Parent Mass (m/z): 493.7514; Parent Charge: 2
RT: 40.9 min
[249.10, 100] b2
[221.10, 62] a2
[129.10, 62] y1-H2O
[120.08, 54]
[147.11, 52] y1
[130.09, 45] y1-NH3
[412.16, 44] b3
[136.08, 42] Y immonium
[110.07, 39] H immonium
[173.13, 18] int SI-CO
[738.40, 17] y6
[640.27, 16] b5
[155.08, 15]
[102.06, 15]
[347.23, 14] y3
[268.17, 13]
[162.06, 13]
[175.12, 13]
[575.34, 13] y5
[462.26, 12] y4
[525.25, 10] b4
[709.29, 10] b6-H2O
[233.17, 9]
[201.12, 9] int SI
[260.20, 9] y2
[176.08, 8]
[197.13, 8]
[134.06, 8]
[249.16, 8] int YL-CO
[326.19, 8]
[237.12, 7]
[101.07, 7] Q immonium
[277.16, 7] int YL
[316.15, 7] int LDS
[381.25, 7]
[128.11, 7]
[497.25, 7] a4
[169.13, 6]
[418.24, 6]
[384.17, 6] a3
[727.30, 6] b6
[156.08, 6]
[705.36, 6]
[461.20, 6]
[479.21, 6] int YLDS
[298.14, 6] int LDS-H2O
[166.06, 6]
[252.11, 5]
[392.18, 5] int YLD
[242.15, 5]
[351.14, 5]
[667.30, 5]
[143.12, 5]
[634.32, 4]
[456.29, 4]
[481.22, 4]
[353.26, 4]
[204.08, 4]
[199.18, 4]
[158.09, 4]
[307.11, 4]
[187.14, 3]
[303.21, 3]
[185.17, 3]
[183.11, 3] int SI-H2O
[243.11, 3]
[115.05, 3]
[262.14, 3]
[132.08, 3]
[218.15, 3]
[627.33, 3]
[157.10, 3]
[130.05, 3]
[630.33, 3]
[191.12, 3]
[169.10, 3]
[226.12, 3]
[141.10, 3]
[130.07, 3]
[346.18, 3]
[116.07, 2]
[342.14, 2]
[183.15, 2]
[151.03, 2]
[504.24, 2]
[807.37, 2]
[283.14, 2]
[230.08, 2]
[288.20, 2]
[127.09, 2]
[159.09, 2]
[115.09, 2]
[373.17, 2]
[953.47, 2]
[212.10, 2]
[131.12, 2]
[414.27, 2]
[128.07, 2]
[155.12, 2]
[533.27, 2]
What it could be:
- [Gln->pyro-Glu]-QHYLDSIK	firm, 99%
Modifications: cyclisation to pyroglutamate on the N-terminus
Chemical formula: C45H67N11O14
Monoisotopic mass: 985.4869 Da
Error: +1.4 ppm
Matched intensity: 63%
Bonds covered: 6 of 7
Residues whose order the peaks leave open: Q1-H2

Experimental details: The sample was prepared from Homo sapiens. Sample conditions: material: liver tissue; method: LC-MS/MS, Q Exactive HF. The digesting enzyme was trypsin. The technique used to fragment the peptides was HCD.